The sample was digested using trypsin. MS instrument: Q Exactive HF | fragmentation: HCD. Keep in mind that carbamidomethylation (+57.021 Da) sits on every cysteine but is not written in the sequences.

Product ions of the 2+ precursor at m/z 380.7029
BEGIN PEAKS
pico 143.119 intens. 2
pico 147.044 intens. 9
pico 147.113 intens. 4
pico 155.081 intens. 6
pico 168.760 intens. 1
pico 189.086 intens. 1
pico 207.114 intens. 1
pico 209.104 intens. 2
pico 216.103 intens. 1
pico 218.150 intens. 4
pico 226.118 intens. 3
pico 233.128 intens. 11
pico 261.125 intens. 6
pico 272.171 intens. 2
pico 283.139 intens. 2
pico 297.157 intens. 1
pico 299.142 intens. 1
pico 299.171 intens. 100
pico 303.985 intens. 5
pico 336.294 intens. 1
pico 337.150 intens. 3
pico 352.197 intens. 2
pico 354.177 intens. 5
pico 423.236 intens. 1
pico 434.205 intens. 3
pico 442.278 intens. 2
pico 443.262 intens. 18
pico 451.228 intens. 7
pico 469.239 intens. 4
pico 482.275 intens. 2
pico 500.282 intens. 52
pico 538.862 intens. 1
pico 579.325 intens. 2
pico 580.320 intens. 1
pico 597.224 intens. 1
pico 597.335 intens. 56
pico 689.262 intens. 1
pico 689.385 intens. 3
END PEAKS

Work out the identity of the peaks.
y(1) +K at 147.113, y(2) +A at 218.150, y(4) +PQ at 443.262, y(5) +G at 500.282, y(6) +P at 597.335, y(6)²⁺ at 299.171, b(2) +YP at 261.125, a(2) at 233.128, int. PG at 155.081, int. PQ at 226.118, int. GPQ at 283.139, int. PQA at 297.157, int. GPQA at 354.177, int. PGPQA at 451.228

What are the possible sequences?
YPGPQAK
Estimated confidence: 99%